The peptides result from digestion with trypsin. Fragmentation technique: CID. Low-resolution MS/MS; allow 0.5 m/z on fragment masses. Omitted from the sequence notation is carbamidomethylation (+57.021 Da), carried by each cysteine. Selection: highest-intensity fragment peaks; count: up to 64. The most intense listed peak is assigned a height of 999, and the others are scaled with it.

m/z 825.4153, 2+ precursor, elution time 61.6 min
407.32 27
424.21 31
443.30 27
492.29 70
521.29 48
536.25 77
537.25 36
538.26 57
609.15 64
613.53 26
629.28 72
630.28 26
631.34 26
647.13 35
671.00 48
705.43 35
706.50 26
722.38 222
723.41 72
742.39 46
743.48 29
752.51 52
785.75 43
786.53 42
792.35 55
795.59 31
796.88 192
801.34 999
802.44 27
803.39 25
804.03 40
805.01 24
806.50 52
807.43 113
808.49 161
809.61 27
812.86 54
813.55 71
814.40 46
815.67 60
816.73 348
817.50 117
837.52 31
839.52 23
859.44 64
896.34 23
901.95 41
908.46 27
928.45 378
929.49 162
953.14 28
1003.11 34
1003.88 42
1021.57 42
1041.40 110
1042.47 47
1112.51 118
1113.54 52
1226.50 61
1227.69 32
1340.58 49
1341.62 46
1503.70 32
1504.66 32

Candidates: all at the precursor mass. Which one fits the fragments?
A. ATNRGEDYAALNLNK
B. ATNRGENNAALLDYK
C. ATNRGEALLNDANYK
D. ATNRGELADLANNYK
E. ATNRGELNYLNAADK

Candidate D. Per candidate, the matched b and y ions number 6 for A, 13 for B, 13 for C, 22 for D and 8 for E.

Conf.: 99%
Fragment matches: y3 = 424.21, b4 = 443.30, y4 = 538.26, y5 = 609.15, b6 = 629.28, b6 isotope = 630.28, y6-NH3 = 705.43, y6 = 722.38, y6 isotope = 723.41, b7 = 742.39, b7 isotope = 743.48, b8 = 813.55, b8 isotope = 814.40, precursor-H2O 2+ = 816.73, y7 = 837.52, y8 = 908.46, b9 = 928.45, b9 isotope = 929.49, y9 = 1021.57, b10 = 1041.40, b10 isotope = 1042.47, b11 = 1112.51, b11 isotope = 1113.54, b12 = 1226.50, b12 isotope = 1227.69, b13 = 1340.58, b13 isotope = 1341.62, b14 = 1503.70, b14 isotope = 1504.66